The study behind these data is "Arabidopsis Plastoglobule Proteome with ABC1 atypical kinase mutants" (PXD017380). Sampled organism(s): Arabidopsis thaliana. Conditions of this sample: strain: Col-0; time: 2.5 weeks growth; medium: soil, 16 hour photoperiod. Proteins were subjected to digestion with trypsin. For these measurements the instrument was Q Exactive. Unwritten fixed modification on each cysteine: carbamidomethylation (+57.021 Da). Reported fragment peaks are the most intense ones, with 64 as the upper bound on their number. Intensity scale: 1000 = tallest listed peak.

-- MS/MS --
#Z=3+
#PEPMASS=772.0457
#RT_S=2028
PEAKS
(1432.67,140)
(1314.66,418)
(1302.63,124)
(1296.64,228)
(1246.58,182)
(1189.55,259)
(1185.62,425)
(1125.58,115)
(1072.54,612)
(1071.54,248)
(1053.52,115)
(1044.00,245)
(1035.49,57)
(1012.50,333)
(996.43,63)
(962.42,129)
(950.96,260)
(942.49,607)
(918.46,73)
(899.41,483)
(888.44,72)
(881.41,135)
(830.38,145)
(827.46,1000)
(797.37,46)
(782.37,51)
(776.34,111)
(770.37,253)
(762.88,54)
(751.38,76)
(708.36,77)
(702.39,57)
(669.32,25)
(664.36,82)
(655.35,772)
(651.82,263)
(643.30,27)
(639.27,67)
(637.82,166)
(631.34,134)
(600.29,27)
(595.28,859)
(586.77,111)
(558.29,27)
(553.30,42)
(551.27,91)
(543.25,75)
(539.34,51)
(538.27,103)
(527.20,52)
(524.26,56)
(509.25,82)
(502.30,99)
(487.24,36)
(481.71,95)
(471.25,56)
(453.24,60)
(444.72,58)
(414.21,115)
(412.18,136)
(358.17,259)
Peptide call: NLWHLSHEGDLLEDPANEPK, almost certain
Molecular formula: C102H152N28O34
Monoisotopic mass: 2313.1026 Da
Error: +5.5 ppm
Matched intensity: 49%
Bond coverage: 14 of 19
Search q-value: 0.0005
Measured neutral mass: 2313.115 Da
Order not fixed by the main ion series: N1-L2, G9-D10, N17-K20
Peak identities: b10^2 595.28 | y6 655.35 | y8 899.41 | y9 1012.50 | b11^2 651.82 | y17^2 950.96 | b10 1189.55 | y7 770.37 | y18^2 1044.00 | b14^2 830.38 | int(PANE) 412.18 | y8-18 881.41 | b11 1302.63 | y10 1125.58 | b3 414.21 | b10-17^2 586.77 | b4 551.27 | b8^2 509.25 | b5 664.36 | b12^2 708.36 | b6 751.38 | b7 888.44 | b7^2 444.72 | y18-17^2 1035.49 | int(DLLE) 471.25 | int(WHLS) 524.26 | y14^2 782.37 | y4 487.24 | b11-17^2 643.30 | y5 558.29